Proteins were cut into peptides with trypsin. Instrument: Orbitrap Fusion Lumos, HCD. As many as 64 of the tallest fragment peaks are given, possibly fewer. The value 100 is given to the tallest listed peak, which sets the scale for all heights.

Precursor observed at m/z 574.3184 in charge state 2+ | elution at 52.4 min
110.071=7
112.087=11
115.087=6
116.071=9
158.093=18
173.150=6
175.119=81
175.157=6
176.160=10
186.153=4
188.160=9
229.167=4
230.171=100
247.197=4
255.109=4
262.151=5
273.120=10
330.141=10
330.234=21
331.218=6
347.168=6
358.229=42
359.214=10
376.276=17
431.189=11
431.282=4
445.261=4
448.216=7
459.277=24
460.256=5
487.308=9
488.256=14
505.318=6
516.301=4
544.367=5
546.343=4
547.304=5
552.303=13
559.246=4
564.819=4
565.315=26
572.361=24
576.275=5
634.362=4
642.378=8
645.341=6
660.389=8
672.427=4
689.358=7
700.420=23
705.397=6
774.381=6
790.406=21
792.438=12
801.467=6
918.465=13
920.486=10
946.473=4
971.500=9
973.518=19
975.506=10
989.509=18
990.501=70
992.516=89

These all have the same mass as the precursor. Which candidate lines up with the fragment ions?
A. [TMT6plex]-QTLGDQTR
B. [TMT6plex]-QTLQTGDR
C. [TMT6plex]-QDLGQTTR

(B)
Count of matched b and y ions: 8 for A, 12 for B and 4 for C.

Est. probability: 99%
Annotation:
230.17 tag ion
175.12 y1
358.23 b1
565.32 precursor-18^2+
459.28 b2
572.36 b3
700.42 b4
330.23 a1
790.41 y7
973.52 b7
158.09 y1-17
112.09 R-17 immonium
431.19 y4-17
273.12 y2-17
330.14 y3-17
689.36 y6
448.22 y4
801.47 b5
347.17 y3
576.28 y5
544.37 a3
672.43 a4
431.28 a2
559.25 y5-17